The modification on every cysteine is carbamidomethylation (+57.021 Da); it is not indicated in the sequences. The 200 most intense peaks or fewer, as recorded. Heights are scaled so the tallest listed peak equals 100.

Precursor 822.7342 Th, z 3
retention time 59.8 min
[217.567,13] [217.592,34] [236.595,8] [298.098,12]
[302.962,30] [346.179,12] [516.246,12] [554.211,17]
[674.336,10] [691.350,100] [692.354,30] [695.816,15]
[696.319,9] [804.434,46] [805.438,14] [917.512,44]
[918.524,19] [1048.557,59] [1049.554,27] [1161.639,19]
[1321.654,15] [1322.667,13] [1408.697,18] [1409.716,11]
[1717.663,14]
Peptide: HCQQKYNVSCIMILPQYQR
Conf.: confident, 99%
Other contenders: none close
Molecular formula: C106H168N32O30S3; Precursor mass error: +1.7 ppm; Share of listed intensity explained: 66%; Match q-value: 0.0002; Observed mass: 2465.181 Da; Order not fixed by the main ion series: H1-C2, K5-V8, S9-C10, P15-R19
What each peak is:
y5: 691.350
y5^2+: 346.179
y6: 804.434
y7: 917.512
y8: 1048.557
y9: 1161.639
y11: 1408.697
b2: 298.098
b4: 554.211
y5 isotope: 692.354
y6 isotope: 805.438
y8 isotope: 1049.554

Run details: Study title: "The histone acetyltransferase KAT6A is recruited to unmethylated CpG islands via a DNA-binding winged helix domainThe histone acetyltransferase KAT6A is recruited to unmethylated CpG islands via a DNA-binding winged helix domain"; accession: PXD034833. Material from Homo sapiens was analysed. Experimental condition: strain: HEK293; material: cells; extract: FLAG immunoprecipitation. The peptides come from proteins digested with trypsin. Instrument: Q Exactive HF, HCD.